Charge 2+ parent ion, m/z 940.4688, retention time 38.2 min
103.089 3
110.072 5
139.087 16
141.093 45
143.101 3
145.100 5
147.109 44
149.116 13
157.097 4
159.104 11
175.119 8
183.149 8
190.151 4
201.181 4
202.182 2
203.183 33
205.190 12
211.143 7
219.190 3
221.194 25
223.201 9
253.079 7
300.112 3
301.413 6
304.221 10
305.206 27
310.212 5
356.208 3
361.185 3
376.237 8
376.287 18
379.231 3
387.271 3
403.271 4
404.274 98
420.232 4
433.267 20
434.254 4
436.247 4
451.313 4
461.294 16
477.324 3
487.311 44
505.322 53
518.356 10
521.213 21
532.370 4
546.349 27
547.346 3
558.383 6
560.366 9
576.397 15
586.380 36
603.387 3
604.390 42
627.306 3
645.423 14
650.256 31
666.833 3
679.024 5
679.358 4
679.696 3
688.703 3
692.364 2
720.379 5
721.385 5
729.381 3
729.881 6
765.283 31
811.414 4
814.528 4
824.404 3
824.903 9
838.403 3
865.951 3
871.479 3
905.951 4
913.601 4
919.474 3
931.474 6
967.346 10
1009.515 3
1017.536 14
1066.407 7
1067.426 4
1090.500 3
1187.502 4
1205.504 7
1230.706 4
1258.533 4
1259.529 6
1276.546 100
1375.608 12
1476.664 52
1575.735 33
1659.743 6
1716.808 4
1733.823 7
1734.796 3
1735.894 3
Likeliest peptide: [iTRAQ8plex]-VTVPIVSDDEC[Carbamidomethyl]RDA (99%)
Formula: C71[13C]7H130N21[15N]O29S
Calculated mass: 1878.9300 Da
Explained intensity: 50%
Backbone bonds with an ion: 9 of 13
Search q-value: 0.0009
Order not fixed by the main ion series: P4-I5, S7-D8, R12-A14
Matched peaks: 361.185: y3 | 521.213: y4 | 650.256: y5 | 765.283: y6 | 967.346: y8 | 1066.407: y9 | 1276.546: y11 | 1375.608: y12 | 1476.664: y13 | 404.274: b1 | 505.322: b2 | 604.390: b3 | 814.528: b5 | 913.601: b6 | 1230.706: b9 | 1258.533: y11-H2O | 1259.529: y11-NH3 | 487.311: b2-H2O | 586.380: b3-H2O | 376.287: a1 | 576.397: a3 | 931.474: precursor-H2O++ | 183.149: internal PI-CO | 211.143: internal PI | 310.212: internal VPI

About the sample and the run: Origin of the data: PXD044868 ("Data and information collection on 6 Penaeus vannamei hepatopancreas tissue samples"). Sample source (organism): Penaeus vannamei. Sample conditions: material: hepatopancreas; treatment: white spot syndrome virus infection; time: 12 h post infection. Proteins were proteolysed with trypsin. Run on Q Exactive HF.